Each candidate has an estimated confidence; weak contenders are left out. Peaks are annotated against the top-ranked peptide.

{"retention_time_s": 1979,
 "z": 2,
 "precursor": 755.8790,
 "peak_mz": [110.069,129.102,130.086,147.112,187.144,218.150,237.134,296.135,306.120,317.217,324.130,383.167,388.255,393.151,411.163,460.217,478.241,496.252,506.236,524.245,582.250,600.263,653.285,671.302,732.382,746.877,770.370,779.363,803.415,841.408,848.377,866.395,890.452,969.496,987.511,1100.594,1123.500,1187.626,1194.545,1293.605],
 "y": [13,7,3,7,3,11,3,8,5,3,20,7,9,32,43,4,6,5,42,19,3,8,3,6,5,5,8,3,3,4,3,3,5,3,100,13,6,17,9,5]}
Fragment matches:
- y1, 147.112
- y2, 218.150
- y3, 317.217
- y4, 388.255
- y8, 732.382
- y9, 803.415
- y10, 890.452
- y11, 987.511
- y12, 1100.594
- y13, 1187.626
- b3, 324.130
- b4, 411.163
- b5, 524.245
- b8, 779.363
- b9, 866.395
- b12, 1123.500
- b13, 1194.545
- b14, 1293.605
- y1-H2O, 129.102
- y1-NH3, 130.086
- y11-H2O, 969.496
- b3-H2O, 306.120
- b4-H2O, 393.151
- b5-H2O, 506.236
- b9-H2O, 848.377
- b10-H2O^2, 460.217
- a3, 296.135
- a4, 383.167
- a5, 496.252
- precursor-H2O^2, 746.877
- immonium H, 110.069
Match: (+42.01)-GSHSLPSASAADAVAK
Estimated probability: 99%
Calculated monoisotopic mass: 1509.7423 Da | Error: +0.7 ppm | Bond coverage: 11 of 15 | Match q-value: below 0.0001 | Source protein: Uncharacterized protein (SMACR_02412, A0A8S8ZGS2) | Position in protein: 2-17

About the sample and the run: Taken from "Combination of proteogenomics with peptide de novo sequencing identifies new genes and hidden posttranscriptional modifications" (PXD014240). Species sampled: Sordaria macrospora. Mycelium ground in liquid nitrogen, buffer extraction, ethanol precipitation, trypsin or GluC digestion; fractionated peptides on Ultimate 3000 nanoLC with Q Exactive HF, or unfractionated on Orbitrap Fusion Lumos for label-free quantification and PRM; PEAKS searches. Recorded for this sample: strain: R19027 (wild type); genotype: wild type; genome: PRJNA391581; material: mycelium; time: 7 days; medium: BMM liquid medium; method: trypsin digestion, pH 8. Protein digestion was performed with trypsin.